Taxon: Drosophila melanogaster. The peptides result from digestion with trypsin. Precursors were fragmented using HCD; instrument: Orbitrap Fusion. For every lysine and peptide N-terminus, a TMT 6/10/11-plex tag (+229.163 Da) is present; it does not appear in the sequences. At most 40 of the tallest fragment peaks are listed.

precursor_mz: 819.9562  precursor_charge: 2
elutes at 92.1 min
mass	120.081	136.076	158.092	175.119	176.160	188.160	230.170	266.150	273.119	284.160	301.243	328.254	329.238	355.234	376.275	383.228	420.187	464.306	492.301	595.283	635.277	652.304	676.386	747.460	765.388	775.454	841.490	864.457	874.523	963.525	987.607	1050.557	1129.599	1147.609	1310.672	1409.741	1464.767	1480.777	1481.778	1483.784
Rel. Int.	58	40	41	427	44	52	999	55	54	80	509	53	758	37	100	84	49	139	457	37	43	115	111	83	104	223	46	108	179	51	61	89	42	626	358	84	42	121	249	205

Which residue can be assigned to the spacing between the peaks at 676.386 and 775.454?
The spacing of 99.068 matches valine (V), whose residue mass is 99.068.

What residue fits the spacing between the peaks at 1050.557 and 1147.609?
The interval measures 97.052 and matches proline (P), residue mass 97.053.

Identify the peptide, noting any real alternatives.
VYPSVVLGGTFDR
Certainty: secure

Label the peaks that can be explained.
175.119 = y1, 595.283 = y5, 652.304 = y6, 765.388 = y7, 864.457 = y8, 963.525 = y9, 1050.557 = y10, 1147.609 = y11, 1310.672 = y12, 329.238 = b1, 492.301 = b2, 676.386 = b4, 775.454 = b5, 874.523 = b6, 987.607 = b7, 158.092 = y1-17, 273.119 = y2-17, 420.187 = y3-17, 635.277 = y6-17, 1129.599 = y11-18, 301.243 = a1, 464.306 = a2, 747.460 = a5, 266.150 = PSV-18 internal, 284.160 = PSV internal, 383.228 = PSVV internal, 120.081 = F immonium, 136.076 = Y immonium, 230.170 = intact tag

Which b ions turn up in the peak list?
b1, b2, b4, b5, b6 and b7.

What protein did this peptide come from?
Bifunctional coenzyme A synthase (Q29QT3), residues 154 to 166; number of other genes with the same peptide: 1.

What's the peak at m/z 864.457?
m/z: 864.457 | Ion: y8 | Description: the last 8 residues (VLGGTFDR), charge 1+

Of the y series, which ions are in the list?
y1, y5, y6, y7, y8, y9, y10, y11 and y12.